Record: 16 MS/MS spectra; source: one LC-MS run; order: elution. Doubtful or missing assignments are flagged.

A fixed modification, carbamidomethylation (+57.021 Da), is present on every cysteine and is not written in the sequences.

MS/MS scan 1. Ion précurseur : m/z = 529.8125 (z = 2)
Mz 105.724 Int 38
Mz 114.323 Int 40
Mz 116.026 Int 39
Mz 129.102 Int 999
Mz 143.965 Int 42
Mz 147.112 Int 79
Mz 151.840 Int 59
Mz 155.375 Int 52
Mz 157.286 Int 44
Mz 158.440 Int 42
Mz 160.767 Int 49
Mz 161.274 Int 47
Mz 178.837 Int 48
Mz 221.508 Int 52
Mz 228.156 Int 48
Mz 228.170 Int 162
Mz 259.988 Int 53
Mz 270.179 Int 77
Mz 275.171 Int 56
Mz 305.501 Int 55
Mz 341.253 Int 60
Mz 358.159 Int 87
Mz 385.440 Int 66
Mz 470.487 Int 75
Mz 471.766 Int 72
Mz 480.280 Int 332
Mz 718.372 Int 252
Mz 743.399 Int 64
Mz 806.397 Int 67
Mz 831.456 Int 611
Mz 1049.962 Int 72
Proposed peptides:
* VKLDEAKQK (90%)
Theoretical neutral mass: 1057.6132 Da
Matched intensity: 71%
Cleavages seen: 5 of 8
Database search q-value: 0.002
Order taken from the database: D4-K7
Ions assigned:
- y1-H2O, 129.102
- y1, 147.112
- b2, 228.170
- y2, 275.171
- b3, 341.253
- int(LDE), 358.159
- y8-NH3^2, 471.766
- y8^2, 480.280
- y6, 718.372
- y7, 831.456

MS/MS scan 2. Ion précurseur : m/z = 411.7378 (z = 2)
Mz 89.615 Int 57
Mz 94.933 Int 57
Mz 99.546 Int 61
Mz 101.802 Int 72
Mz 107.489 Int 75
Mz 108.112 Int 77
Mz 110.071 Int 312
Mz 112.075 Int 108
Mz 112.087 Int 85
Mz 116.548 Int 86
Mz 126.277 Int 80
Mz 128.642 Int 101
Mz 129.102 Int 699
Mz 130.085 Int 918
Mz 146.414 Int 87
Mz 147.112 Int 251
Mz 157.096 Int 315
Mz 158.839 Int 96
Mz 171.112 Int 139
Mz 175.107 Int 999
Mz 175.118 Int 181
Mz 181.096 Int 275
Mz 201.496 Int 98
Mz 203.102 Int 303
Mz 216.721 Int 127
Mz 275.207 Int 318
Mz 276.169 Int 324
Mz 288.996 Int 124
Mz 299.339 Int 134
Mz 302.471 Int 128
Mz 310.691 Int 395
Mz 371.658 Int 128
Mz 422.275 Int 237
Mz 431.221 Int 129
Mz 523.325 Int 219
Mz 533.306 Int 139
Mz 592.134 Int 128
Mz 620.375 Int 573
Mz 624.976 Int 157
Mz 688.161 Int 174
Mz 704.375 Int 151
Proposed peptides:
* TTPTFKK (90%)
Theoretical neutral mass: 821.4647 Da
Matched intensity: 57%
Cleavages seen: 5 of 6
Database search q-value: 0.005
Order taken from the database: none
Ions assigned:
- y1-H2O, 129.102
- y1-NH3, 130.085
- y1, 147.112
- a2, 175.107
- b2, 203.102
- y2, 275.207
- int(FK), 276.169
- y5^2, 310.691
- y3, 422.275
- y4, 523.325
- y5, 620.375

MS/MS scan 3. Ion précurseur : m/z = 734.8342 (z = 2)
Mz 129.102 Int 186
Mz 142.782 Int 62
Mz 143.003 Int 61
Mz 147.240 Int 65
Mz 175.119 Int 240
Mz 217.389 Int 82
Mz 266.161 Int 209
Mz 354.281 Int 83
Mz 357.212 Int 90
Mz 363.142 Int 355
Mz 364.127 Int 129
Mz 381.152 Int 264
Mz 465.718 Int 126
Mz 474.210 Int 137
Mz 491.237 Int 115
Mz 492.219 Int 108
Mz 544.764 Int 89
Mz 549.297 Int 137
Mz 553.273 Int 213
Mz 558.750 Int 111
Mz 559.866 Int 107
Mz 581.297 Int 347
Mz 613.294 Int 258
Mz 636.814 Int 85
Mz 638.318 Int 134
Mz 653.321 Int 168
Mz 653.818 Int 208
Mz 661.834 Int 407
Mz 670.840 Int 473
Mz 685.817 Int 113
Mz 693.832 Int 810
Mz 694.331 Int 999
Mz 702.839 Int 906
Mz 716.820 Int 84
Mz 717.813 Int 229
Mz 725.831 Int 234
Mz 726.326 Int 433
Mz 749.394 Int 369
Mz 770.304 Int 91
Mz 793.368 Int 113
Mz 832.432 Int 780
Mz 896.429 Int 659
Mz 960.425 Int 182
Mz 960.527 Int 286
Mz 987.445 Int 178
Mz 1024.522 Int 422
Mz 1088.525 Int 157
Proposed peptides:
* ENHKM[Oxidation]M[Oxidation]LSQYR (90%)
Theoretical neutral mass: 1467.6599 Da
Matched intensity: 45%
Cleavages seen: 5 of 10
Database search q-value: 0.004
Order taken from the database: E1-N2, M5-L7, S8-Y10
Ions assigned:
- y1, 175.119
- b3-H2O, 363.142
- b3-NH3, 364.127
- b3, 381.152
- b4-H2O, 491.237
- b4-NH3, 492.219
- y8^2, 544.764
- y4, 553.273
- y9-CH4SO^2, 581.297
- y9^2, 613.294
- p-CH4SO^2, 702.839
- p-H2O^2, 725.831
- p-NH3^2, 726.326
- y6-CH4SO, 749.394
- y7-CH4SO, 896.429
- y7, 960.425
- y8-CH4SO, 1024.522
- y8, 1088.525

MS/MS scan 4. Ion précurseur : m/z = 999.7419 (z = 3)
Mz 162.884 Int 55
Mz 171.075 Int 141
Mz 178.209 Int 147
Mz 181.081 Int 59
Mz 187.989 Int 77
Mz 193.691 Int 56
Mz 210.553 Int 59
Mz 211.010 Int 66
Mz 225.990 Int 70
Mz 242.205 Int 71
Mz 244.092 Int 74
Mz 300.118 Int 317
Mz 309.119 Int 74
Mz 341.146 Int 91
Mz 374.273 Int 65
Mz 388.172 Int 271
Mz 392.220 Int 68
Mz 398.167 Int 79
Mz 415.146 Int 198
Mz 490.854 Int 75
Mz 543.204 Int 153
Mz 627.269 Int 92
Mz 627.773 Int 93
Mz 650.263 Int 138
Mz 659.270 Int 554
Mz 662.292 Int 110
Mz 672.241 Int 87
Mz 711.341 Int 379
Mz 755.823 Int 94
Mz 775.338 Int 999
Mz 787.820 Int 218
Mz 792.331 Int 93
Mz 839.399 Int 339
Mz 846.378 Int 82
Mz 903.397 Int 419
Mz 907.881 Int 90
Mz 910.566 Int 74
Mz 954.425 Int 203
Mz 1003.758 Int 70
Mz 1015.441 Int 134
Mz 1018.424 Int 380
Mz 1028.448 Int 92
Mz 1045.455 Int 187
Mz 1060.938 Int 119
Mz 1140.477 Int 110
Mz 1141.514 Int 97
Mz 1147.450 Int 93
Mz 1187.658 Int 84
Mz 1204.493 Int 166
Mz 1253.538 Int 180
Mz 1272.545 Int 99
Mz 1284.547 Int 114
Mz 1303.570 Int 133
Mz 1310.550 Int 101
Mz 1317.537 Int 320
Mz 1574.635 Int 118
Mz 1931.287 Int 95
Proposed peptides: no peptide assigned

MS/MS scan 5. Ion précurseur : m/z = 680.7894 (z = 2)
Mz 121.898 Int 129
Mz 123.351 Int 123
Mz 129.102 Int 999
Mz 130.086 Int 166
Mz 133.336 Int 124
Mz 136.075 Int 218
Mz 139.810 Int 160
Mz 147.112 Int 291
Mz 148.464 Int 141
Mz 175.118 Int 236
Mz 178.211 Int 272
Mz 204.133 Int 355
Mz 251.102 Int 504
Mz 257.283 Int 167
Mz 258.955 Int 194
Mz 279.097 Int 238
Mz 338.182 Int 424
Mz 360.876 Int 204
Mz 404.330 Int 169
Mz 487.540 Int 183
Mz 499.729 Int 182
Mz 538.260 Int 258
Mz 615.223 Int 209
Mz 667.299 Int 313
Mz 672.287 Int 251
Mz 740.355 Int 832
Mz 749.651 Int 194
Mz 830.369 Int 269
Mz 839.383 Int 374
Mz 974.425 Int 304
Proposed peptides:
* QGSNGSYEAEYR (95%)
Theoretical neutral mass: 1359.5691 Da
Matched intensity: 27%
Cleavages seen: 6 of 11
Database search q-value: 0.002
Order taken from the database: Q1-N4, G5-S6, A9-E10
Ions assigned:
- immonium Y, 136.075
- y1, 175.118
- y2, 338.182
- y4, 538.260
- y5, 667.299
- p-NH3^2, 672.287
- y6, 830.369
- y8, 974.425

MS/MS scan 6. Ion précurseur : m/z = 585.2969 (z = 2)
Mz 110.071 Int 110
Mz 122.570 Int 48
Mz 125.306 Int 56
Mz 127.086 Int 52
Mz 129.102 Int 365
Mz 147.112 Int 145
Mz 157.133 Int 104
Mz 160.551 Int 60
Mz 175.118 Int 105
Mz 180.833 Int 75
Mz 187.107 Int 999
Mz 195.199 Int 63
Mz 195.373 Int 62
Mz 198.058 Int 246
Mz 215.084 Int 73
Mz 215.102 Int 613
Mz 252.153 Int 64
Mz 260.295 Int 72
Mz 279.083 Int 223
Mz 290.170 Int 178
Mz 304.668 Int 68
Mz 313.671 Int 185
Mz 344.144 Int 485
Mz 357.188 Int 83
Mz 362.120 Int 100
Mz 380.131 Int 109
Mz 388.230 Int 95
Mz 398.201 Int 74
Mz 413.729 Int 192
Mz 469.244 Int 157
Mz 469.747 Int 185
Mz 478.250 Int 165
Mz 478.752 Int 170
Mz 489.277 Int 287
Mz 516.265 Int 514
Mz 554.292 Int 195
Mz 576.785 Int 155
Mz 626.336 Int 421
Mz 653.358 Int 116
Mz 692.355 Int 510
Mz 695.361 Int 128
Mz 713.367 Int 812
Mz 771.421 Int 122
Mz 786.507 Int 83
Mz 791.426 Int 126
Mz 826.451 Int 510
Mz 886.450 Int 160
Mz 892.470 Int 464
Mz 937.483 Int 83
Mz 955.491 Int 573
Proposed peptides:
* DVELSHTVNR (99%)
Theoretical neutral mass: 1168.5836 Da
Matched intensity: 60%
Cleavages seen: 7 of 9
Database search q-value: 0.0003
Order taken from the database: D1-V2, V8-N9
Ions assigned:
- immonium H, 110.071
- y1, 175.118
- a2, 187.107
- b2, 215.102
- y5-H2O^2, 304.668
- y5^2, 313.671
- b3, 344.144
- y6^2, 357.188
- y3, 388.230
- y7^2, 413.729
- y8-H2O^2, 469.244
- y8-H2O^2 iso1, 469.747
- y8^2, 478.250
- y8^2 iso1, 478.752
- y4, 489.277
- p-NH3^2, 576.785
- y5, 626.336
- y6-H2O, 695.361
- y6, 713.367
- y7, 826.451
- y8-H2O, 937.483
- y8, 955.491
Likely interfering peptide: M[Oxidation]MTVGGGSSSLK/2 at m/z 585.78, with y1 147.112, b2 279.083, b3 380.131, y8 692.355, y9 791.426, y10 892.470

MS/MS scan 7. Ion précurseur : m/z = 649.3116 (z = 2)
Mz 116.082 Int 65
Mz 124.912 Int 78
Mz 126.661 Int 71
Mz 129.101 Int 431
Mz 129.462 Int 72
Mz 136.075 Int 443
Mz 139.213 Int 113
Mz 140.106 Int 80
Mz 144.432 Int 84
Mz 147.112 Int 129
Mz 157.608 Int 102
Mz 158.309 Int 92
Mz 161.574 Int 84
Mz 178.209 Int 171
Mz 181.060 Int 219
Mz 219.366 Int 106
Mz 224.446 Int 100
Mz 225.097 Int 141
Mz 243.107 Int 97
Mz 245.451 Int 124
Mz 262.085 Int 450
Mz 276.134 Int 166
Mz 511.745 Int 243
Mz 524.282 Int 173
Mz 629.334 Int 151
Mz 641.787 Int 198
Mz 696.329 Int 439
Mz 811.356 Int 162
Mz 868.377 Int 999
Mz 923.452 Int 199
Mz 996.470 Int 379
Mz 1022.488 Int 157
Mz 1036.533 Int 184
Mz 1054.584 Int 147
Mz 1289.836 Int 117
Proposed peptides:
* NM[Oxidation]IVQYNTNGK (75%)
Ions assigned:
- y1-H2O, 129.101
- immonium Y, 136.075
- y1, 147.112
- b2, 262.085
- y6, 696.329
- y8, 923.452
- y9, 1036.533

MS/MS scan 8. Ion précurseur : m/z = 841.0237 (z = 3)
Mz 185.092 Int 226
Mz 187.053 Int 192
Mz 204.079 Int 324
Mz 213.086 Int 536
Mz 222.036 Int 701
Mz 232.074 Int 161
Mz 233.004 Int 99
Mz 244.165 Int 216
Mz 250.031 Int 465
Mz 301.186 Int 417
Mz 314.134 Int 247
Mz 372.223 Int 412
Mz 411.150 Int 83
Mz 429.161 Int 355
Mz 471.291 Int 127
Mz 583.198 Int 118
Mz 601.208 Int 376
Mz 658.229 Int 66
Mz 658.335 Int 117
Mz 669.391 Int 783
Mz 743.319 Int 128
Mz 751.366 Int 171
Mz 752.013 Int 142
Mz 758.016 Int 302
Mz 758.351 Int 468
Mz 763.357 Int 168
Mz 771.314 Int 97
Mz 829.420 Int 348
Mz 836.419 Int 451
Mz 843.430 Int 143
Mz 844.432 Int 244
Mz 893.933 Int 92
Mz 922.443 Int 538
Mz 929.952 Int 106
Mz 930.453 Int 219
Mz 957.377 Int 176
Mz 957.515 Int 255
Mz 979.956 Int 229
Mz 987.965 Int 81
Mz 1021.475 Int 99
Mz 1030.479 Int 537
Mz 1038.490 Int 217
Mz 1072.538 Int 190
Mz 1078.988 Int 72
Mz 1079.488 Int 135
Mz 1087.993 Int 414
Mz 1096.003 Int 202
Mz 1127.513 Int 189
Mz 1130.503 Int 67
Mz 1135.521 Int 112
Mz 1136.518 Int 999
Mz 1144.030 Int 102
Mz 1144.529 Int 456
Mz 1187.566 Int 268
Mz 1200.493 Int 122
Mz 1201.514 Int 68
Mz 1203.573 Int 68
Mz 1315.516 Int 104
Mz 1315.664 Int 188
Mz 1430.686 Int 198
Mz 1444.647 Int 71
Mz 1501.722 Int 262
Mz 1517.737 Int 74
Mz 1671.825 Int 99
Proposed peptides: unknown

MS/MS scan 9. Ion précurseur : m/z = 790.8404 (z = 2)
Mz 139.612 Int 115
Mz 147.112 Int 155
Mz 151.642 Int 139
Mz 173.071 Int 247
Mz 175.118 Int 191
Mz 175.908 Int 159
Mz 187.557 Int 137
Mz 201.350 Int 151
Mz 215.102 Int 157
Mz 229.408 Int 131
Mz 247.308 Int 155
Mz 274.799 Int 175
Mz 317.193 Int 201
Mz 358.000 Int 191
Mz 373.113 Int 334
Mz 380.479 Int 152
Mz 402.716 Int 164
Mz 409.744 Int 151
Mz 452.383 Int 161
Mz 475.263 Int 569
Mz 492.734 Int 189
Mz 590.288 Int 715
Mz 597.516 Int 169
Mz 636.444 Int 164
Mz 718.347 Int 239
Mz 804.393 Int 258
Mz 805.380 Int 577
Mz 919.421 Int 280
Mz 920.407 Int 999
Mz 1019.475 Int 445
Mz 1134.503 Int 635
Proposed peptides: unassigned

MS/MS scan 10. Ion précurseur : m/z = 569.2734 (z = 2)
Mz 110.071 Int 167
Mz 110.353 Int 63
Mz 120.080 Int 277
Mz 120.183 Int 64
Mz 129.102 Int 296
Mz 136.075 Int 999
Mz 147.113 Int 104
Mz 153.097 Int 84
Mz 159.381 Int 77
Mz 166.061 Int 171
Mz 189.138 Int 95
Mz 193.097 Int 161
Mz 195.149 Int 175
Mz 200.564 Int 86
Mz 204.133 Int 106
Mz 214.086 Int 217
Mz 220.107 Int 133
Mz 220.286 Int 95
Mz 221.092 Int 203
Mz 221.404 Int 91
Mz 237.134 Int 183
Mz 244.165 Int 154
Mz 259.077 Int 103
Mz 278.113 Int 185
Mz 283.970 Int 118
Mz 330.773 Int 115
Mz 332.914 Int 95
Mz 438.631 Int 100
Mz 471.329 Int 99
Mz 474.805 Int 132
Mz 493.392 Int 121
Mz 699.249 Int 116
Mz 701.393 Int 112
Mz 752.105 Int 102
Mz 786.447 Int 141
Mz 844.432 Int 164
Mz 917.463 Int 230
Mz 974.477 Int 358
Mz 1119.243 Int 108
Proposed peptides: no confident match

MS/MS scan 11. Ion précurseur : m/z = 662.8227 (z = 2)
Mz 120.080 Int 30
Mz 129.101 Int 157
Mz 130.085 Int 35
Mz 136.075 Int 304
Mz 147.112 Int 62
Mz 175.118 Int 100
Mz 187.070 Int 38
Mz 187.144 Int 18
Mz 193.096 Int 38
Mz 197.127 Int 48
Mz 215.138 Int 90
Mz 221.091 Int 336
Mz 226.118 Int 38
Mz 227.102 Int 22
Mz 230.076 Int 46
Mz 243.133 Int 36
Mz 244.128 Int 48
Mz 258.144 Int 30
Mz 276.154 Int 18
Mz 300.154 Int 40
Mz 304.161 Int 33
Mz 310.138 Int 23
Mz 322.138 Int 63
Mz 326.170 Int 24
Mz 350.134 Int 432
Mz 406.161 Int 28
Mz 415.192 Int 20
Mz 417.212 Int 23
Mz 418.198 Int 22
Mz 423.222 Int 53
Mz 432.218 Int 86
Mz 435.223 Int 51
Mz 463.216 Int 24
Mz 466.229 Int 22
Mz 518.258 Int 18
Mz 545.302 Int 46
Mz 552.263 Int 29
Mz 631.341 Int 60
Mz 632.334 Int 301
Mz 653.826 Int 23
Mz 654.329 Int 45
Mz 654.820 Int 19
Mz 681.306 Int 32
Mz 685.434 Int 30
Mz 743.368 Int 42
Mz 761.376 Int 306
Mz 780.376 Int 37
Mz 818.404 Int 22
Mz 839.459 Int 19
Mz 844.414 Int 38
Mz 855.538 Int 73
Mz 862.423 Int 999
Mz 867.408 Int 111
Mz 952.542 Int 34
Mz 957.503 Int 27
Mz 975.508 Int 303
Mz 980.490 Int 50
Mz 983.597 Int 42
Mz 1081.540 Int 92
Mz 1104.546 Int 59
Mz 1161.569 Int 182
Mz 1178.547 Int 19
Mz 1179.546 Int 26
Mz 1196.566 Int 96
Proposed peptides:
* YGEITESIQER (99%)
Theoretical neutral mass: 1323.6307 Da
Matched intensity: 72%
Cleavages seen: 10 of 10
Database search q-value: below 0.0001
Order taken from the database: none
Ions assigned:
- immonium Y, 136.075
- y1, 175.118
- int(GE), 187.070
- int(IT-CO), 187.144
- a2, 193.096
- int(IT-H2O), 197.127
- int(IT), 215.138
- b2, 221.091
- int(EI), 243.133
- int(GEI), 300.154
- y2, 304.161
- a3, 322.138
- b3, 350.134
- y3-NH3, 415.192
- y3, 432.218
- a4, 435.223
- b4, 463.216
- y4, 545.302
- y5, 632.334
- y6-H2O, 743.368
- y6, 761.376
- y7-H2O, 844.414
- y7, 862.423
- y8-H2O, 957.503
- y8, 975.508
- y9, 1104.546
- y10, 1161.569
Likely interfering peptide: KDTLSVEEFEK/2 at m/z 662.83, with y1 147.112, b2 244.128, y2 276.154, y3 423.222, y4 552.263, y5 681.306, y6 780.376, y7 867.408, y8 980.490, y9 1081.540, b10 1178.547, y10 1196.566

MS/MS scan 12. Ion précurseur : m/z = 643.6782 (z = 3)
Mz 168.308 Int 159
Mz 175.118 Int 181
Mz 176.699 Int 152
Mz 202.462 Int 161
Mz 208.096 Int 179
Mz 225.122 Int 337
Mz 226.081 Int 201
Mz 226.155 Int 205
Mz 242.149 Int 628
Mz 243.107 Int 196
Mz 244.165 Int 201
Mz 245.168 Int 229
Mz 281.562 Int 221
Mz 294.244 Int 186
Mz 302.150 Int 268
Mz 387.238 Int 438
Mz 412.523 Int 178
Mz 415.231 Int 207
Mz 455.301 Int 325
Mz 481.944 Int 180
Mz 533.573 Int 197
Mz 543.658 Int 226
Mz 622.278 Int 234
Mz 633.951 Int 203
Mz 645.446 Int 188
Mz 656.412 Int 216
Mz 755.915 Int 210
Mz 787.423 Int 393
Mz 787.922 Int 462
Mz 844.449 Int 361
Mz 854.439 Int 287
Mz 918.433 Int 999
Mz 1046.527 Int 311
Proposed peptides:
* LQNPGFLLKPDM[Oxidation]NANIK (90%)
Theoretical neutral mass: 1928.0190 Da
Matched intensity: 49%
Cleavages seen: 4 of 16
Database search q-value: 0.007
Order taken from the database: L1-Q2, P4-L8, P10-K17
Ions assigned:
- b2-NH3, 225.122
- b2, 242.149
- int(PGF), 302.150
- int(PGFL), 415.231
- int(PGFLLK), 656.412
- y14^2, 787.423
- y14^2 iso1, 787.922
- y15^2, 844.449
- y8-CH4SO, 854.439
- y8, 918.433
- y9, 1046.527

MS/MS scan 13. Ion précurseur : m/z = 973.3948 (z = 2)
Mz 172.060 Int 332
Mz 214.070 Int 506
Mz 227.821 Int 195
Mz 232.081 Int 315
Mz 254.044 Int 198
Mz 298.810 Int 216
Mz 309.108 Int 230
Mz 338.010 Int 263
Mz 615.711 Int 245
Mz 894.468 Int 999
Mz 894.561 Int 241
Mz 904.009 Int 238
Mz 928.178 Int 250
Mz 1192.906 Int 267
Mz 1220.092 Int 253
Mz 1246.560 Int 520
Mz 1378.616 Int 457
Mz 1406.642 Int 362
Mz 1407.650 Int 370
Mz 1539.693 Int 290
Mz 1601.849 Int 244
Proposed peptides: none found

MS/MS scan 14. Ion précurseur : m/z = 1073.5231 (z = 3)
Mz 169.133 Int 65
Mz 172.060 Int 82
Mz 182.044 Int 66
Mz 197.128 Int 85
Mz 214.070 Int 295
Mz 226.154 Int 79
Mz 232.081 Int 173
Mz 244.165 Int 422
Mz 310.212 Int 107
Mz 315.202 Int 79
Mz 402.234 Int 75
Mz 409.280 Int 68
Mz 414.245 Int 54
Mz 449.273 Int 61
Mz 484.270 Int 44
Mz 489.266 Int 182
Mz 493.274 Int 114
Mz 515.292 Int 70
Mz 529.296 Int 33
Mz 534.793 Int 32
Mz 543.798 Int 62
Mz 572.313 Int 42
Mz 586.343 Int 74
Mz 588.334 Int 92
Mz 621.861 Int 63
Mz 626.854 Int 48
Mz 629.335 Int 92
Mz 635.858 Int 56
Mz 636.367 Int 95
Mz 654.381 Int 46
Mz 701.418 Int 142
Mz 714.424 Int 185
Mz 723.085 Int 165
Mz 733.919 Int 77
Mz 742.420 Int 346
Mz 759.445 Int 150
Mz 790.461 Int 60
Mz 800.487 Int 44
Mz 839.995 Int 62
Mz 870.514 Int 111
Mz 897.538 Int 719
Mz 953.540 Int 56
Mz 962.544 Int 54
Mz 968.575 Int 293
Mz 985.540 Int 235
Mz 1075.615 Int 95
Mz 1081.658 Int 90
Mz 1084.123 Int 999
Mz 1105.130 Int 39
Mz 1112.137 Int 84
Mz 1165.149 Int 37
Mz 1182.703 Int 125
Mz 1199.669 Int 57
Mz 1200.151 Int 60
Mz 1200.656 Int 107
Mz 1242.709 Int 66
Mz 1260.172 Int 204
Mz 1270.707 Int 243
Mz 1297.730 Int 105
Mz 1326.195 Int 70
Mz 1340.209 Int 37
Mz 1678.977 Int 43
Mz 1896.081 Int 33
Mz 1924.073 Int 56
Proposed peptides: unassigned

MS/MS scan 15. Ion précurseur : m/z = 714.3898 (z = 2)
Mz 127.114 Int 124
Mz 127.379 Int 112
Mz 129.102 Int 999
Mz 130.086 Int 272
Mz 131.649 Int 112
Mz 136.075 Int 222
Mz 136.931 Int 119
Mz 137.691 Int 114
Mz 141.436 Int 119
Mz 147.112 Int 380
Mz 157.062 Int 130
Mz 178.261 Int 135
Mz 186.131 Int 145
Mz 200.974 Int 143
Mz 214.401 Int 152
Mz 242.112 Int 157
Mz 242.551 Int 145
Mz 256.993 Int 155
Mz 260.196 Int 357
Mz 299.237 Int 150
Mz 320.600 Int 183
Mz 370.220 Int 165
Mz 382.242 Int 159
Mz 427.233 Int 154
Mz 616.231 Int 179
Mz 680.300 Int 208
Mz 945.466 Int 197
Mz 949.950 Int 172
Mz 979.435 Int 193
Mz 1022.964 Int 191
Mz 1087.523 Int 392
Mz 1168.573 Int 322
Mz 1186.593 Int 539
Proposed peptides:
* KLVDYFSSIDIK (90%)
Theoretical neutral mass: 1426.7708 Da
Matched intensity: 48%
Cleavages seen: 4 of 11
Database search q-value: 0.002
Order taken from the database: K1-L2, D4-D10
Ions assigned:
- y1-H2O, 129.102
- y1-NH3, 130.086
- immonium Y, 136.075
- y1, 147.112
- y2, 260.196
- y9, 1087.523
- b10, 1168.573
- y10, 1186.593

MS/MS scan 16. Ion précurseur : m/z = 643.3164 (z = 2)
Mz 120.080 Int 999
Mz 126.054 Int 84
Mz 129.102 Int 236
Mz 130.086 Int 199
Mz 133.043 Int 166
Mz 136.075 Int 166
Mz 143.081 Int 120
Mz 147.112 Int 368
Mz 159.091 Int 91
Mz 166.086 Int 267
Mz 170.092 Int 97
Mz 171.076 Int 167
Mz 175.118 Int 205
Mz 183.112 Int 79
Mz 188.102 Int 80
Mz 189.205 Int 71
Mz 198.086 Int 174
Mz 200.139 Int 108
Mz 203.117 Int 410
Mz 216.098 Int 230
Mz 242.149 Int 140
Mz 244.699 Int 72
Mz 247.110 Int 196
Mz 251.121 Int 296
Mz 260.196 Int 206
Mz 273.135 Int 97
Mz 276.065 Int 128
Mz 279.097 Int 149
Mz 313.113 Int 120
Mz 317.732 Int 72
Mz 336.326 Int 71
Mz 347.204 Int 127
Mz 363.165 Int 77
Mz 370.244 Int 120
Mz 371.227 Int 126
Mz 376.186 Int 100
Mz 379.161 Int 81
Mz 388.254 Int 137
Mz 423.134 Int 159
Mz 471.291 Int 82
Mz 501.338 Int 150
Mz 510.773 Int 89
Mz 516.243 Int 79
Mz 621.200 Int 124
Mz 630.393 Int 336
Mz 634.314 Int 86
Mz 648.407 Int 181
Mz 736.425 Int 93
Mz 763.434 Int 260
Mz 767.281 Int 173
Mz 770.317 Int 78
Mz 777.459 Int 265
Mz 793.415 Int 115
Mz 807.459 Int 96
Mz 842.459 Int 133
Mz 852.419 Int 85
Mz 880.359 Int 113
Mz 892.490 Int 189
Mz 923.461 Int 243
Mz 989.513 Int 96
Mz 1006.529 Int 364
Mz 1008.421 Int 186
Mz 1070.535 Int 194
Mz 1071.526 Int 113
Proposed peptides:
* QSFCDFLQIK (99%)
Theoretical neutral mass: 1284.6173 Da
Matched intensity: 50%
Cleavages seen: 8 of 9
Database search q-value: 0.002
Order taken from the database: Q1-S2
Ions assigned:
- immonium F, 120.080
- y1-H2O, 129.102
- y1-NH3, 130.086
- immonium C(cam), 133.043
- y1, 147.112
- a2, 188.102
- b2-H2O, 198.086
- b2, 216.098
- int(LQ), 242.149
- y2, 260.196
- int(CD), 276.065
- b3, 363.165
- y3-H2O, 370.244
- y3-NH3, 371.227
- int(DFL), 376.186
- y3, 388.254
- int(FCD), 423.134
- y4, 501.338
- b5-NH3, 621.200
- p-H2O^2, 634.314
- y5, 648.407
- y6, 763.434
- b6-H2O, 767.281
- b7-H2O, 880.359
- y7, 923.461
- b8-H2O, 1008.421
- y8, 1070.535
Likely interfering peptide: FMNDFGLITAR/2 at m/z 642.82, with y1 175.118, y3 347.204, y6 630.393, y7 777.459, y8 892.490, y9 1006.529

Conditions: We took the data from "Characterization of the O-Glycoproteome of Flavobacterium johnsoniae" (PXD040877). Species sampled: Flavobacterium johnsoniae UW101. The sample: strain: UW101; extract: SDS-PAGE gel bands, trypsin digest. Peptides were produced with trypsin as the protease. Instrument = Orbitrap Fusion Lumos.